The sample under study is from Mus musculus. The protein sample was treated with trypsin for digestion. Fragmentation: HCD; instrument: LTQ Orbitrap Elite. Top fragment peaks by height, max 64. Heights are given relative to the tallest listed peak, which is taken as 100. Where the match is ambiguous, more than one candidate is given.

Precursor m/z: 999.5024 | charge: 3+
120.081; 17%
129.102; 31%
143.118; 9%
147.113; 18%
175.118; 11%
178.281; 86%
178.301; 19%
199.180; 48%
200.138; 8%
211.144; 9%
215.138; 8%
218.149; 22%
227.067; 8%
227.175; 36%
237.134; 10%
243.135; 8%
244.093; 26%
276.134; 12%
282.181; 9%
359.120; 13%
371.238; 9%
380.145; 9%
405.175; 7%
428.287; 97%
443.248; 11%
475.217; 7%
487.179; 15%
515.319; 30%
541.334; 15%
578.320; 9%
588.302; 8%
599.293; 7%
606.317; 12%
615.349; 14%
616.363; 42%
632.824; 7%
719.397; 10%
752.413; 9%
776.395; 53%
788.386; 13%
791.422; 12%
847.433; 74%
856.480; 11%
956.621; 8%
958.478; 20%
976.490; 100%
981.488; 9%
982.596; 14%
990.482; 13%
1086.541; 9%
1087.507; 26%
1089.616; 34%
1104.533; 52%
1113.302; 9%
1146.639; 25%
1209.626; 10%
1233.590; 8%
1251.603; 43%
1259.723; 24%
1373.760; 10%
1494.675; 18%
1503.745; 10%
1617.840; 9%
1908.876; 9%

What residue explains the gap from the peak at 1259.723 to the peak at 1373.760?
Gap 114.037: asparagine (N), residue mass 114.043.

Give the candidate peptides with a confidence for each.
LLESYLKEIGINEDQFQEAC[Carbamidomethyl]TSPLAK, probability 99%

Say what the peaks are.
- 120.081: imm(F)
- 129.102: y1-H2O
- 147.113: y1
- 199.180: a2
- 200.138: y2-H2O
- 211.144: int. PL
- 215.138: int. LE-CO
- 218.149: y2
- 227.175: b2
- 243.135: int. LE
- 244.093: int. NE
- 276.134: int. QF
- 282.181: int. PLA
- 359.120: int. NED
- 380.145: int. ESY
- 405.175: int. FQE
- 428.287: y4
- 443.248: b4
- 487.179: int. NEDQ
- 515.319: y5
- 578.320: a5
- 588.302: b5-H2O
- 606.317: b5
- 616.363: y6
- 719.397: b6
- 776.395: y7
- 847.433: y8
- 1087.507: y10-NH3
- 1089.616: b9
- 1104.533: y10
- 1146.639: b10
- 1233.590: y11-H2O
- 1251.603: y11
- 1259.723: b11
- 1373.760: b12
- 1494.675: y13
- 1617.840: b14

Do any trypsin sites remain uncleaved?
The peptide has 1, after K7.

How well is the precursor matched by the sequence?
Expected m/z 999.5022; deviation +0.2 ppm.

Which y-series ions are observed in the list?
y1, y2, y4, y5, y6, y7, y8, y10, y11 and y13.

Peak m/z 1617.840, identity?
Ion: b14. m/z: 1617.840. Corresponds to the first 14 residues (LLESYLKEIGINED), charge 1+.